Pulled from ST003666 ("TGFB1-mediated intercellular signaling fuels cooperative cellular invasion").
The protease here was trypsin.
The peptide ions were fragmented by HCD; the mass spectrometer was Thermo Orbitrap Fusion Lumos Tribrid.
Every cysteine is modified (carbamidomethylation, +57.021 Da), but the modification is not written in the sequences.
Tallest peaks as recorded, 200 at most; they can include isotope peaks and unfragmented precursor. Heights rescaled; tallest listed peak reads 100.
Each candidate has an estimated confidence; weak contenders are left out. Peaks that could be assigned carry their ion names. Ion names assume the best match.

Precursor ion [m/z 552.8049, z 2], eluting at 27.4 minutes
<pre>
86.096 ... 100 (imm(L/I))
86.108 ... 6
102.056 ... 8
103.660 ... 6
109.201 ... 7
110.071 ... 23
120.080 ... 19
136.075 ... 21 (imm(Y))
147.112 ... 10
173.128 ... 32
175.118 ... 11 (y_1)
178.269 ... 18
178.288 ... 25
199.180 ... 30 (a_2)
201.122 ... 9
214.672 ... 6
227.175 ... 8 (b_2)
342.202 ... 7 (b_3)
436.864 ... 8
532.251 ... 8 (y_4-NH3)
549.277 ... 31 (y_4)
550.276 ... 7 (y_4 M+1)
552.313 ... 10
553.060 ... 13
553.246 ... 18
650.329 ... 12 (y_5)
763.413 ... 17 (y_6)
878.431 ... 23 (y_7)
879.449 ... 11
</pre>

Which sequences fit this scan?
ILDLTPNYR (very strong)

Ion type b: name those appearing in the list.
b2 and b3.

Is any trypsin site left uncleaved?
The peptide contains none.